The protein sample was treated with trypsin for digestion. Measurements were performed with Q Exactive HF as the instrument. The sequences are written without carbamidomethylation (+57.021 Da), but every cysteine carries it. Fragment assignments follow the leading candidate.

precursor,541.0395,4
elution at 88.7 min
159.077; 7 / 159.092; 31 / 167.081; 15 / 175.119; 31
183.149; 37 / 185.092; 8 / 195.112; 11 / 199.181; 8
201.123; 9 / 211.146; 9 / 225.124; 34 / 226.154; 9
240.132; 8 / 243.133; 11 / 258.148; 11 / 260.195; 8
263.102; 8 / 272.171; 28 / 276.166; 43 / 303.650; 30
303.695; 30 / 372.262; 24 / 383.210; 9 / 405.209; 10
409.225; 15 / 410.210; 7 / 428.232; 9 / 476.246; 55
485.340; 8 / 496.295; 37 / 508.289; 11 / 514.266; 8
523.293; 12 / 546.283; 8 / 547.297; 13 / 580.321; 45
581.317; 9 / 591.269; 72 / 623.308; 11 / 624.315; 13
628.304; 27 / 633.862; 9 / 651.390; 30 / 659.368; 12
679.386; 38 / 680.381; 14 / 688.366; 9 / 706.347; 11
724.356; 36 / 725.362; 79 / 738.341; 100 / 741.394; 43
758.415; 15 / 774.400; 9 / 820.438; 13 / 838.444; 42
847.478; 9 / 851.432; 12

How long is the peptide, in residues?
Peptide length = 18 residues.

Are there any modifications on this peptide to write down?
None to report.

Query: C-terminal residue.
That is arginine (R).

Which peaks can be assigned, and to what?
175.119 y1 +R | 276.166 y2 +T | 405.209 y3 +E | 476.246 y4 +A | 591.269 y5 +D | 738.341 y6 +F | 851.432 y7 +L | 628.304 b5 | 741.394 b6 +I | 758.415 y13-H2O 2+ | 225.124 b2-NH3 | 724.356 b6-NH3

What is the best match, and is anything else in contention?
1. QIRDDIKEAQLLFDAETR (confidence 90%)

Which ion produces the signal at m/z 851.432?
m/z 851.432 is due to y7, that is, the last 7 residues (LFDAETR), charge 1+.

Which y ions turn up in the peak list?
y1, y2, y3, y4, y5, y6 and y7.

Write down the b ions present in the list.
b5 and b6.